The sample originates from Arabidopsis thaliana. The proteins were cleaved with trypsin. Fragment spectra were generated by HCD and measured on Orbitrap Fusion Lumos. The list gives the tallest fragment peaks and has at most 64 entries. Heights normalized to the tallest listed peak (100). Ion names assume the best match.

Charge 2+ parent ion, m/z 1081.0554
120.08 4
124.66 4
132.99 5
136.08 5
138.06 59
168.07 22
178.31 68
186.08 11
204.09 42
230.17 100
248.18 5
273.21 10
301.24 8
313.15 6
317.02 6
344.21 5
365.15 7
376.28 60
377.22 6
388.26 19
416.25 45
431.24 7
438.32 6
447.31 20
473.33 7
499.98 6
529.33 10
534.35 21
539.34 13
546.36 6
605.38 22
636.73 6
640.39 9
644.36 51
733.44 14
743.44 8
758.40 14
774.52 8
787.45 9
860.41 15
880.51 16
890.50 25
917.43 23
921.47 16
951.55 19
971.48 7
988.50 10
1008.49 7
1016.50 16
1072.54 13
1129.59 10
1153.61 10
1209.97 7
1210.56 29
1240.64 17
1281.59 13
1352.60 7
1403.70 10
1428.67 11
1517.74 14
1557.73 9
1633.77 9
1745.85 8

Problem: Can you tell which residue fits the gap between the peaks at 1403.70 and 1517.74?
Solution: Delta = 114.04; match: asparagine (N) (residue mass 114.04).

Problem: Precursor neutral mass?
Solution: Applying (m/z − 1.00728) × 2 yields 2160.096 Da.

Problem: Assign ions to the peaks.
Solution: {"y1 +K(tmt)": 376.28, "y2 +A": 447.31, "y3 +S": 534.35, "y4 +A": 605.38, "y5 +Q": 733.44, "y6 +F": 880.51, "y7 +A": 951.55, "y9 +SD": 1153.61, "y10 +S": 1240.64, "y11 +Y": 1403.70, "y12 +N": 1517.74, "y14 +ID": 1745.85, "b1 +(tmt)-W": 416.25, "b2 +I": 529.33, "b3 +D": 644.36, "b4 +N": 758.40, "b5 +Y": 921.47, "b8 +SSD": 1210.56, "b9 +A": 1281.59, "b10 +F": 1428.67, "a1": 388.26, "precursor-NH3++": 1072.54, "internal-NYS": 365.15, "immonium F": 120.08, "immonium Y": 136.08, "intact tag": 230.17}

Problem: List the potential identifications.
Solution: (tmt)-WIDNYSSDAFQASAK(tmt)
Confidence in the match: 0.99

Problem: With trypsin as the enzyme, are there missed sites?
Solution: No, none.

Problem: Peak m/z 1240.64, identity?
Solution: The ion y10 accounts for m/z 1240.64: the last 10 residues (SSDAFQASAK), charge 1+.